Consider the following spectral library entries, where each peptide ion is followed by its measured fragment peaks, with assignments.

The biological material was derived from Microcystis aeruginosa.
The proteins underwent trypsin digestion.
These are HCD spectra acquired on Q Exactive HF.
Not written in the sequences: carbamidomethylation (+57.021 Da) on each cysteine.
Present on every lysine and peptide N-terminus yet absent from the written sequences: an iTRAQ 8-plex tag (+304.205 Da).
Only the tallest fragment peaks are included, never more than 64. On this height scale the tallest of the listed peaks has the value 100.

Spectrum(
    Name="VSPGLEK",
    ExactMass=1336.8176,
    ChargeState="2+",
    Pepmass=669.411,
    ms2={129.102: 3, 139.086: 12, 141.093: 24, 141.102: 15, 143.100: 37, 143.109: 7, 145.100: 27, 145.109: 23, 147.108: 33, 149.116: 11, 155.081: 3, 157.097: 7, 159.103: 11, 160.087: 13, 161.110: 12, 162.095: 4, 163.098: 17, 163.111: 14, 165.117: 7, 166.101: 7, 175.119: 7, 188.110: 7, 188.150: 5, 201.183: 100, 203.183: 37, 205.190: 18, 219.193: 53, 221.194: 20, 223.200: 9, 233.131: 4, 255.086: 3, 304.226: 12, 305.209: (32, "whole tag"), 322.236: 3, 344.163: 3, 362.233: 5, 369.253: 4, 376.286: (10, "a(1)"), 390.300: 7, 397.208: 4, 404.277: (43, "b(1)"), 418.294: 34, 451.314: (32, "y(1)"), 463.317: (4, "a(2)"), 473.298: (11, "b(2)-H2O"), 491.313: (15, "b(2)"), 508.337: 6, 517.362: 9, 537.333: 3, 579.376: 11, 580.362: (6, "y(2)"), 630.340: 4, 645.401: 4, 690.440: 4, 750.455: (4, "y(4)"), 760.446: 8, 822.455: 7, 847.513: (14, "y(5)"), 887.507: (4, "b(6)"), 921.525: 7, 934.549: (10, "y(6)"), 1033.613: 16, 1034.613: 21, 1120.621: 4}
)
Confidence: firm, 98%

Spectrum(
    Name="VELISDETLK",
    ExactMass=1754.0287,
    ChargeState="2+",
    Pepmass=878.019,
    ms2={101.088: 5, 136.076: 4, 139.087: 14, 141.093: 34, 141.102: 5, 143.100: 58, 145.100: 23, 145.109: 38, 147.109: 33, 149.116: 15, 157.097: 5, 159.103: 11, 160.088: 5, 161.110: 15, 163.099: 5, 163.111: 10, 175.118: 6, 186.104: 4, 188.110: 9, 188.150: 4, 201.183: 100, 203.183: 56, 205.190: 26, 219.193: 53, 221.194: 26, 223.201: 10, 233.131: 5, 251.142: 9, 304.226: 11, 305.208: (37, "whole tag"), 376.283: (16, "a(1)"), 403.277: 5, 404.277: (70, "b(1)"), 415.145: 4, 418.293: 21, 451.314: (60, "y(1)"), 452.324: 9, 505.323: (10, "a(2)"), 508.340: 4, 528.231: 4, 533.320: (80, "b(2)"), 564.399: (14, "y(2)"), 618.407: (9, "a(3)"), 645.408: 4, 646.404: (59, "b(3)"), 665.446: (8, "y(3)"), 731.494: (5, "a(4)"), 759.486: (31, "b(4)"), 794.489: (10, "y(4)"), 846.518: (5, "b(5)"), 909.514: (5, "y(5)"), 961.543: (20, "b(6)"), 962.559: 7, 996.547: (14, "y(6)"), 1090.586: (8, "b(7)"), 1109.622: (6, "y(7)"), 1173.625: (7, "b(8)-H2O"), 1191.637: (7, "b(8)"), 1221.663: 4, 1222.705: (5, "y(8)"), 1351.767: (7, "y(9)"), 1449.772: 6, 1450.818: 22, 1452.800: 5}
)
Confidence: firm, 99%

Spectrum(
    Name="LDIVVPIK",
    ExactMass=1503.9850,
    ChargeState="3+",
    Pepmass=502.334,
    ms2={104.053: 2, 129.102: 2, 141.093: 2, 141.102: 7, 143.099: 4, 143.109: 6, 145.100: 10, 145.110: 3, 147.108: 7, 149.044: 3, 153.109: 2, 160.088: 2, 163.098: 3, 163.111: 3, 165.117: 3, 166.102: 3, 167.056: 8, 175.119: 3, 183.149: (38, "PI-CO internal"), 187.144: 2, 197.128: (2, "VP internal"), 201.105: 4, 201.183: 29, 203.184: 3, 211.144: (5, "PI internal"), 215.121: 5, 219.193: 26, 221.194: 3, 223.200: 2, 233.131: 5, 239.095: 2, 269.168: 2, 284.179: 4, 297.163: 7, 299.062: 18, 301.194: 2, 305.211: (10, "whole tag"), 314.189: 3, 331.230: (17, "y(3)++"), 344.977: 5, 359.027: 3, 390.300: (3, "a(1)"), 404.277: 3, 415.035: 2, 415.276: 2, 418.295: (17, "b(1)"), 443.268: 2, 450.315: 3, 451.317: (60, "y(1)"), 532.321: 5, 533.322: (100, "b(2)"), 564.400: (18, "y(2)"), 574.387: 2, 618.411: (8, "a(3)"), 632.423: 3, 645.410: 5, 646.406: (69, "b(3)"), 660.443: 2, 661.453: (37, "y(3)"), 717.482: (5, "a(4)"), 745.474: (35, "b(4)"), 760.520: (2, "y(4)"), 763.469: 2, 844.546: (4, "b(5)")}
)
Confidence: firm, 99%

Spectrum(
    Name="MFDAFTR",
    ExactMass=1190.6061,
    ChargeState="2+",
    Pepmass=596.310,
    ms2={101.071: 7, 104.053: (7, "M immonium"), 110.072: 18, 112.087: (15, "R-NH3 immonium"), 139.086: 11, 141.093: 17, 141.103: 12, 143.100: 29, 143.109: 6, 144.077: 7, 145.100: 17, 145.110: 19, 147.109: 25, 149.116: 8, 158.092: (23, "y(1)-NH3"), 159.104: 7, 161.110: 12, 163.111: 8, 175.119: (95, "y(1)"), 201.183: 75, 203.183: 34, 205.190: 14, 219.193: 37, 221.194: 15, 223.200: 8, 249.122: 7, 259.140: (20, "y(2)-NH3"), 267.148: 25, 272.135: 6, 289.162: 11, 295.144: 10, 300.134: 9, 304.226: 10, 305.209: 24, 390.299: 7, 406.210: (8, "y(3)-NH3"), 408.256: (7, "a(1)"), 416.729: 7, 418.293: 28, 425.241: 12, 434.252: 47, 436.250: (30, "b(1)"), 451.315: 36, 490.261: 25, 494.272: (100, "y(4)"), 533.321: 35, 550.387: 10, 583.319: (7, "b(2)"), 592.272: (6, "y(5)-NH3"), 609.299: (26, "y(5)"), 623.399: 6, 661.379: 6, 662.319: 17, 664.360: 9, 665.417: 9, 679.396: 9, 698.343: (17, "b(3)"), 756.368: (14, "y(6)"), 769.381: (7, "b(4)"), 775.392: 13, 777.342: 6, 887.387: 15, 888.484: 22, 890.437: 11}
)
Confidence: firm, 99%